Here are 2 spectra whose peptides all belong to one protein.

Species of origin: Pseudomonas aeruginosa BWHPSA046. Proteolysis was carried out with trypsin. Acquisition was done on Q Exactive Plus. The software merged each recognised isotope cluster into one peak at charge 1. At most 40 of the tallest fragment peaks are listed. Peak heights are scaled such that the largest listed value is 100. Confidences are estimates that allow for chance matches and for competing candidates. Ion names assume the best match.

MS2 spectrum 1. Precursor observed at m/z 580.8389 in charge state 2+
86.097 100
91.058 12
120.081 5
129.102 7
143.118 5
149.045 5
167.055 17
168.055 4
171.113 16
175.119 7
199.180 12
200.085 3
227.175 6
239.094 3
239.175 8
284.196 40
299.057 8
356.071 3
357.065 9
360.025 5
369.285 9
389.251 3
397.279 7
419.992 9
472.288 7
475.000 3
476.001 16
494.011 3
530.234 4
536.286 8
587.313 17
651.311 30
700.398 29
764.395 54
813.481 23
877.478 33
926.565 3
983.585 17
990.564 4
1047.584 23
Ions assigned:
- y(1), 175.119
- y(3), 389.251
- y(4), 536.286
- y(5), 651.311
- y(6), 764.395
- y(7), 877.478
- y(8), 990.564
- y(9), 1047.584
- b(2), 171.113
- b(3), 284.196
- b(4), 397.279
- y(4)-CH4SO, 472.288
- y(5)-CH4SO, 587.313
- y(6)-CH4SO, 700.398
- y(7)-CH4SO, 813.481
- y(8)-CH4SO, 926.565
- y(9)-CH4SO, 983.585
- a(2), 143.118
- a(4), 369.285
- LL-CO internal, 199.180
- LL internal, 227.175
- L/I immonium, 86.097
Best candidate: IGLLLDM(ox)TLR, 99%

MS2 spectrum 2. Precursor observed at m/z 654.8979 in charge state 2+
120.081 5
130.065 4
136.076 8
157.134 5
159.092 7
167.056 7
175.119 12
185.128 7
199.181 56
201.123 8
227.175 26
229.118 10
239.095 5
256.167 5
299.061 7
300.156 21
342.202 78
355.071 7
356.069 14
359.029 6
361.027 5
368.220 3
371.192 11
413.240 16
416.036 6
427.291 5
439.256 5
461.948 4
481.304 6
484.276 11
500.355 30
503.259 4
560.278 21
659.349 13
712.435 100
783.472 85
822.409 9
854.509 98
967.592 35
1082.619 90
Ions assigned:
- y(1), 175.119
- y(4), 500.355
- y(6), 712.435
- y(7), 783.472
- y(8), 854.509
- y(9), 967.592
- y(10), 1082.619
- b(2), 227.175
- b(3), 342.202
- a(2), 199.181
- LA-CO internal, 157.134
- LA internal, 185.128
- LD-CO internal, 201.123
- LD internal, 229.118
- LAA internal, 256.167
- DLA internal, 300.156
- DLAA internal, 371.192
- LDLA internal, 413.240
- PDII internal, 439.256
Best candidate: LLDLAAPDIIVR, 99%

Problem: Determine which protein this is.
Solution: DNA-directed RNA polymerase subunit beta' (rpoC, Q9HWC9).

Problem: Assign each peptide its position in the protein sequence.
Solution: IGLLLDMTLR (124-133), LLDLAAPDIIVR (282-293).

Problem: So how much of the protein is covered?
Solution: Of the 1399 residues in the protein, the peptides cover 22, or 2%.